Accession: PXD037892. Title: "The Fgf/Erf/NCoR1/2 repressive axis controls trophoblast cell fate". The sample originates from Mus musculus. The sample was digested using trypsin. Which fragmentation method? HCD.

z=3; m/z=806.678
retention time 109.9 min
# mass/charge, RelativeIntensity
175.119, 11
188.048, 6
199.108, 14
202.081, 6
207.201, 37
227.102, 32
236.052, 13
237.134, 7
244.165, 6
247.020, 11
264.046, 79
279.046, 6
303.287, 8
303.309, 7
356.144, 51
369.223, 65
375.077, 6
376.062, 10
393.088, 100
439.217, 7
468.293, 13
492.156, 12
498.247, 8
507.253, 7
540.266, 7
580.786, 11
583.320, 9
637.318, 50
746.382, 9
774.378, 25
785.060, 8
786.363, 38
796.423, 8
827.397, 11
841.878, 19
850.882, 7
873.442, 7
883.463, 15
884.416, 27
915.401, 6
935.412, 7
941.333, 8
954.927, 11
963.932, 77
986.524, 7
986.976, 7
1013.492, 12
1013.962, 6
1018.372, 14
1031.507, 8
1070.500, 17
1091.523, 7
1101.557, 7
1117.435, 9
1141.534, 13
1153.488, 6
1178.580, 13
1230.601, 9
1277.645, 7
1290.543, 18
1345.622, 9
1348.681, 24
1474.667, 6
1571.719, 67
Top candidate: NC(mmts)EVPEEPEDEDLVHPTYEK (0.99)
Elemental formula: C102H152N24O40S2
Theoretical neutral mass: 2417.0039 Da
Explained intensity: 61%
Bond coverage: 16 of 19
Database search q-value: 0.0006
Species: Mus musculus
Residues whose order the peaks leave open: N1-C2, Y18-K20
Peaks accounted for:
* 439.217 = y3
* 540.266 = y4
* 637.318 = y5
* 774.378 = y6
* 873.442 = y7
* 986.524 = y8
* 1101.557 = y9
* 1230.601 = y10
* 1345.622 = y11
* 1474.667 = y12
* 1571.719 = y13
* 786.363 = y13(2+)
* 850.882 = y14(2+)
* 915.401 = y15(2+)
* 963.932 = y16(2+)
* 264.046 = b2
* 393.088 = b3
* 492.156 = b4
* 841.878 = y14-H2O(2+)
* 954.927 = y16-H2O(2+)
* 247.020 = b2-NH3
* 375.077 = b3-H2O
* 376.062 = b3-NH3
* 236.052 = a2
* 199.108 = int. PT
* 227.102 = int. PE
* 237.134 = int. VH
* 279.046 = int. C(mmts)E
* 356.144 = int. PEE